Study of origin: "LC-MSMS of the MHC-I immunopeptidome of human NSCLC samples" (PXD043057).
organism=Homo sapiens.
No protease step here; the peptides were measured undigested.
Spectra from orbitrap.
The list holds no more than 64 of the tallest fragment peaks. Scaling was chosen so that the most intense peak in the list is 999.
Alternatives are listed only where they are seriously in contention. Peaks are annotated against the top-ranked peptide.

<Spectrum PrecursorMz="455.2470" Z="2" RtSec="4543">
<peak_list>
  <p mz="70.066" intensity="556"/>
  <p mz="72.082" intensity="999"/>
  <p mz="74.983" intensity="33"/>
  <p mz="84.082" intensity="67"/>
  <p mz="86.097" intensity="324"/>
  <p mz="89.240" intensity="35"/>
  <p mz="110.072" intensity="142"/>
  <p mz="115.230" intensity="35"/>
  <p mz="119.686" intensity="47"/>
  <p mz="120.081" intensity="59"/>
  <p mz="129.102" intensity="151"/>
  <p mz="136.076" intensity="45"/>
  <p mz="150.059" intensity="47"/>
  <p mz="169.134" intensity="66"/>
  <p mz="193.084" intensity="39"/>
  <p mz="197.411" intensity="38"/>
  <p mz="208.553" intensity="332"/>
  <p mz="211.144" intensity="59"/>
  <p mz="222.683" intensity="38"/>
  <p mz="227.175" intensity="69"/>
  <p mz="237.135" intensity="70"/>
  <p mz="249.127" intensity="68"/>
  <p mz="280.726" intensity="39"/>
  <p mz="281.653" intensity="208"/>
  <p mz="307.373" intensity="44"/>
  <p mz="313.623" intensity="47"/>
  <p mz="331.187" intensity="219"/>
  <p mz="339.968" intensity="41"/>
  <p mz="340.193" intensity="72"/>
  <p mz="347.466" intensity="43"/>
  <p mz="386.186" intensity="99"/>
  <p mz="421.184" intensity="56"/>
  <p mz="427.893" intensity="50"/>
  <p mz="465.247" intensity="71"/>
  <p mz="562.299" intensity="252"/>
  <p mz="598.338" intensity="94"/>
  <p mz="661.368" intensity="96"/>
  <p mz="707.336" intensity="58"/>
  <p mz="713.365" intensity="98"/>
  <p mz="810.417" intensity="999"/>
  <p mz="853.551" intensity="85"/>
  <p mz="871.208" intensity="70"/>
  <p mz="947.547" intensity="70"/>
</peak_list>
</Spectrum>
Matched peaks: y1 at 150.059; y2 at 249.127; y3 at 386.186; y5 at 598.338; y6 at 713.365; y7 at 810.417; b6 at 661.368; b6(2+) at 331.187; a2 at 169.134; int VH at 237.135; int DLVH at 465.247; int PDLVH at 562.299; imm P at 70.066; imm V at 72.082; imm L/I at 86.097; imm H at 110.072
Best match: VPDLVHVM
ID confidence: 99%
Theoretical neutral mass: 908.4790 Da
Precursor error: +0.5 ppm
Explained intensity: 69%
Cleavages seen: 6 of 7
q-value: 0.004
From protein: Protein phosphatase 1A (PPM1A, P35813)
Location: 327-334
Species: Homo sapiens
Order taken from the database: L4-V5